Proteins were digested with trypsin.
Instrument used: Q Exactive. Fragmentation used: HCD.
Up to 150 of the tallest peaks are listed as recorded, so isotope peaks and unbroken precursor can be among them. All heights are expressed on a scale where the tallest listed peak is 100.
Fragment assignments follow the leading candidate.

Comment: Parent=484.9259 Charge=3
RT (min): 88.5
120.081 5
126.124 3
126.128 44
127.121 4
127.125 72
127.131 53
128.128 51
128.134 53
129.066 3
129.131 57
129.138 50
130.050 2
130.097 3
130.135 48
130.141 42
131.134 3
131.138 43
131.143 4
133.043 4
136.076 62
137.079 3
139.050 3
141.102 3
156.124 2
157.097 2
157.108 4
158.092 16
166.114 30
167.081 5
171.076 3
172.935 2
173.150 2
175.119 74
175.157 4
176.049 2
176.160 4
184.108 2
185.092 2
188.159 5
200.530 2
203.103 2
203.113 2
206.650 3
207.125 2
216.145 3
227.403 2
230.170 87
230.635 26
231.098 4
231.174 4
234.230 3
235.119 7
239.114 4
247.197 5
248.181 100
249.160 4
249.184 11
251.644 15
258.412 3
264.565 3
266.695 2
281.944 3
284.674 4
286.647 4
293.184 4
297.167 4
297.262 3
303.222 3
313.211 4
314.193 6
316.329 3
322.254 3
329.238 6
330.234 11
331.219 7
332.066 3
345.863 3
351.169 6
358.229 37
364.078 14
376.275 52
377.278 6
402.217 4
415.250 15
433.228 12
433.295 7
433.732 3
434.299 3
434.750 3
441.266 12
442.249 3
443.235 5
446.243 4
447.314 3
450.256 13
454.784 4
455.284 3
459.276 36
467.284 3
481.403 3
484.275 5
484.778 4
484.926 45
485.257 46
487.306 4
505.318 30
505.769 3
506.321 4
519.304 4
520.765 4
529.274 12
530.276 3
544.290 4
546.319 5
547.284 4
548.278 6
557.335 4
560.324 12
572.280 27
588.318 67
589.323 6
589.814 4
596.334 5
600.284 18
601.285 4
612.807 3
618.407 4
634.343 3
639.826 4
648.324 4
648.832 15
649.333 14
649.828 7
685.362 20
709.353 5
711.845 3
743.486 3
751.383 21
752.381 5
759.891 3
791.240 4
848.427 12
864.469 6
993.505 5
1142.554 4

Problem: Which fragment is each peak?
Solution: {"175.119": "y1", "331.219": "y2", "166.114": "y2(2+)", "230.635": "y3(2+)", "433.228": "y6(2+)", "548.278": "y8(2+)", "358.229": "b1", "459.276": "b2", "588.318": "b3", "751.383": "b4", "864.469": "b5", "993.505": "b6", "639.826": "b8(2+)", "157.108": "y1-18", "158.092": "y1-17", "313.211": "y2-18", "314.193": "y2-17", "443.235": "y3-17", "572.280": "y4-17", "685.362": "y5-17", "848.427": "y6-17", "441.266": "b2-18", "442.249": "b2-17", "330.234": "a1", "560.324": "a3", "484.926": "parent(3+)", "203.103": "int. TE-28", "231.098": "int. TE", "136.076": "Y immonium", "230.170": "cleaved tag", "126.124": "reporter ion", "126.128": "reporter ion", "127.121": "reporter ion", "127.125": "reporter ion", "127.131": "reporter ion", "128.128": "reporter ion", "128.134": "reporter ion", "129.131": "reporter ion", "129.138": "reporter ion", "130.135": "reporter ion", "130.141": "reporter ion", "131.134": "reporter ion", "131.138": "reporter ion", "131.143": "reporter ion", "137.079": "Y immonium M+1", "231.174": "cleaved tag M+1", "433.732": "y6(2+) M+1", "485.257": "parent(3+) M+1", "589.323": "b3 M+1", "752.381": "b4 M+1"}

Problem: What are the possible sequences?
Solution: {"[TMT6plex]-QTEYLEERR": 0.99}

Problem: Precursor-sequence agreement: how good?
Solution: That is an error of -0.9 ppm, since the calculated m/z is 484.9263.

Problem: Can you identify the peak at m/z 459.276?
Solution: m/z 459.276 is b2: the first 2 residues (QT), charge 1+.

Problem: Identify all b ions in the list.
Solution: b1, b2, b3, b4, b5, b6 and b8.